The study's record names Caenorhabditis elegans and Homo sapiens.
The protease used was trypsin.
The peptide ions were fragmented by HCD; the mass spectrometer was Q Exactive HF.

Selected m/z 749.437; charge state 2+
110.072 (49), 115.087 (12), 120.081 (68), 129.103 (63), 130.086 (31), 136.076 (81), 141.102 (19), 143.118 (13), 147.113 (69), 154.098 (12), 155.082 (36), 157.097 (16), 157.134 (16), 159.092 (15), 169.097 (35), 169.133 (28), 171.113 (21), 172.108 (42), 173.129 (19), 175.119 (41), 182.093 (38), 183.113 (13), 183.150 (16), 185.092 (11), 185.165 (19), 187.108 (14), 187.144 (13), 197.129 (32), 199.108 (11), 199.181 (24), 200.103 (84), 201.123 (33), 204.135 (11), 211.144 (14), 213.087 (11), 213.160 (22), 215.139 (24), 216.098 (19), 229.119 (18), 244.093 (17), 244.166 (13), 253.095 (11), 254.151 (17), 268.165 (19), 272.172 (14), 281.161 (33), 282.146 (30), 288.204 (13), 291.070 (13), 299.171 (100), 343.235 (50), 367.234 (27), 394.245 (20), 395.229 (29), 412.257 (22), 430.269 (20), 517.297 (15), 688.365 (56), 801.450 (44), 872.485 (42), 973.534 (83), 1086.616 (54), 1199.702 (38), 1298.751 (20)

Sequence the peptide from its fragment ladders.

A precursor at m/z 749.437 with charge 2+ means a neutral mass of 1496.859 Da.

Beginning at water plus a proton (19.018), read the y ions from the C-terminus:
y1 147.113: +128.095 = K
y3 343.235: +196.122 = a gap (could be P + V, in either order)
y4 430.269: +87.034 = S
y5 517.297: +87.028 = S
y7 688.365: +171.068 = a gap (could be G + N, in either order)
y8 801.450: +113.085 = L/I
y9 872.485: +71.035 = A
y10 973.534: +101.049 = T
y11 1086.616: +113.082 = L/I
y12 1199.702: +113.086 = L/I
From the last y ion to the whole peptide (MH+): 298.16 = an unassigned stretch

Reading from the N-terminal end, the b series starts at a proton (1.007):
b2 200.103: +199.096 = a gap (could be A + Q, in either order)
b3 299.171: +99.068 = V
b4 412.257: +113.086 = L/I

Reading, N- to C-terminus: {199.096}VLLTAL{171.068}SS{196.122}K (unresolved stretches are given as masses). L stands for leucine or isoleucine, which have the same mass.

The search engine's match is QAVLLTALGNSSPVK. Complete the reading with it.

The gap of 199.096 is QA, calculated 199.096.
The gap of 171.068 is GN, calculated 171.064.
The gap of 196.122 is PV, calculated 196.121.
Total: 1496.856 Da calculated, 1496.859 Da from the precursor.

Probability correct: 0.99
Assigned peaks: 147.113 (y1), 343.235 (y3), 430.269 (y4), 517.297 (y5), 688.365 (y7), 801.450 (y8), 872.485 (y9), 973.534 (y10), 1086.616 (y11), 1199.702 (y12), 200.103 (b2), 299.171 (b3), 412.257 (b4), 129.103 (y1-H2O), 130.086 (y1-NH3), 182.093 (b2-H2O), 281.161 (b3-H2O), 282.146 (b3-NH3), 394.245 (b4-H2O), 395.229 (b4-NH3), 172.108 (a2), 143.118 (int(AV-CO)), 157.097 (int(SP-CO)), 169.133 (int(PV-CO)), 171.113 (int(AV)), 185.092 (int(SP)), 185.165 (int(VL-CO)), 187.144 (int(LT-CO)), 197.129 (int(PV)), 213.160 (int(VL)), 215.139 (int(LT))